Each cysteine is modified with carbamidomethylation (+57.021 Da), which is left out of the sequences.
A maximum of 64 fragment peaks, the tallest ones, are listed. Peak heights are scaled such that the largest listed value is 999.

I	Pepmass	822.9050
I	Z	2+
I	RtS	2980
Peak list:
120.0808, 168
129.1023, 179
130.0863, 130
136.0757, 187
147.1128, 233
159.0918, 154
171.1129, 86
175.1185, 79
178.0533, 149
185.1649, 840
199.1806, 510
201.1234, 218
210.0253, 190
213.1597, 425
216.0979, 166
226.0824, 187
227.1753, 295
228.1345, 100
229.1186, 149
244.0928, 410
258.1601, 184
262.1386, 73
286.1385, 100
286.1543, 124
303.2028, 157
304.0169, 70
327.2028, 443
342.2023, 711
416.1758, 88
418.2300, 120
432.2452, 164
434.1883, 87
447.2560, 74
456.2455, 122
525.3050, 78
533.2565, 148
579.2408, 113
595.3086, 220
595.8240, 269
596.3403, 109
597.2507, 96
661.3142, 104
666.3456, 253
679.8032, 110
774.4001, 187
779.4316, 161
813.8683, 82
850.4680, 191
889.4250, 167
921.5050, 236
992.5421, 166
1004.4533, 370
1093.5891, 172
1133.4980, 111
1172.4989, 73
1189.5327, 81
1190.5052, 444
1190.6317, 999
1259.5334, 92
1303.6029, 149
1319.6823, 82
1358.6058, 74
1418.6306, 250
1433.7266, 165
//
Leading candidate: ILDLGEN[+0.9840]DLQDDGVK
Est. probability: 99%
Error: +3.9 ppm | Explained intensity: 30% | Bonds covered: 11 of 14 | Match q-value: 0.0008 | From protein: NACHT, LRR and PYD domains-containing protein 13 (NLRP13, Q86W25) | Residues: 956-970 | Residues the ladder does not order: L4-G5, G13-V14
Peaks accounted for:
342.20  b3+
199.18  a2+
1004.45  y9+
227.18  b2+
1418.63  y13+
147.11  y1+
774.40  y7+
129.10  y1-H2O+
889.43  y8+
303.20  y3+
1303.60  y12+
533.26  y5+
130.09  y1-NH3+
418.23  y4+
1133.50  y10+
661.31  y6+
286.14  int(DLG)
1172.50  y11-H2O+

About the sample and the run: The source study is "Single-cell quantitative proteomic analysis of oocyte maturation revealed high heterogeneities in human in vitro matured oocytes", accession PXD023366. Source organism: Homo sapiens. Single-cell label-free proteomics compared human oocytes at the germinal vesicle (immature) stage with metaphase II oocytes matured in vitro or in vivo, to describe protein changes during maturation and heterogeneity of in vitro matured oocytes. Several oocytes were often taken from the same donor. Sample details: material: oocyte (single cell); time: metaphase II; treatment: in vitro maturation. Digestion enzyme: trypsin. Spectra were acquired by HCD fragmentation; the instrument was Q Exactive HF.